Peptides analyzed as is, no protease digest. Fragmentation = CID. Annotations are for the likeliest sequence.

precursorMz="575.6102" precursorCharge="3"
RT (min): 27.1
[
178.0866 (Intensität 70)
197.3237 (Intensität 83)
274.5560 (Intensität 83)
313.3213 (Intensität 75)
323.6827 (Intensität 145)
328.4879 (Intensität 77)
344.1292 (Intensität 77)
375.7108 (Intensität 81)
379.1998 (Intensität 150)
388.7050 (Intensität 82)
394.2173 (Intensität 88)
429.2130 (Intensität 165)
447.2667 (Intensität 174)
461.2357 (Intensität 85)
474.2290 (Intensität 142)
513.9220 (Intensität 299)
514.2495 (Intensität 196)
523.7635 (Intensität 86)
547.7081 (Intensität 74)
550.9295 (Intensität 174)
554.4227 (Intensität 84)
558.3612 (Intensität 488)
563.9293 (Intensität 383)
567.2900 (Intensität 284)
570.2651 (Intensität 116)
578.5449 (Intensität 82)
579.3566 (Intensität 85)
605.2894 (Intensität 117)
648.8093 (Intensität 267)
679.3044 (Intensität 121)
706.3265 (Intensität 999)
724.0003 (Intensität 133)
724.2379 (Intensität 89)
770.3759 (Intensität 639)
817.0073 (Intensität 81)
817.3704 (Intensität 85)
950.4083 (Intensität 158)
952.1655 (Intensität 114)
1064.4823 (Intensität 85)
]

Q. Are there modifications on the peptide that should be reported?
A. No, nothing to report.

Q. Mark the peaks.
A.
m/z 447.2667: y4
m/z 323.6827: y6++ +AQ
m/z 474.2290: y9++ +GDE
m/z 523.7635: y10++ +V
m/z 605.2894: y11++ +Y
m/z 648.8093: y12++ +S
m/z 706.3265: y13++ +D
m/z 770.3759: y14++ +K
m/z 429.2130: b4
m/z 679.3044: b6 +SY
m/z 950.4083: b9 +VGD
m/z 379.1998: y7-H2O++
m/z 817.3704: b8-H2O

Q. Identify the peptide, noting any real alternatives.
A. GQKDSYVGDEAQSKRG
How sure: almost certain, 99%

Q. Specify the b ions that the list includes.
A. b4, b6 and b9.

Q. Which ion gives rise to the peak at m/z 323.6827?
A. m/z 323.6827 is assigned as y6++, that is, the last 6 residues (AQSKRG), charge 2+.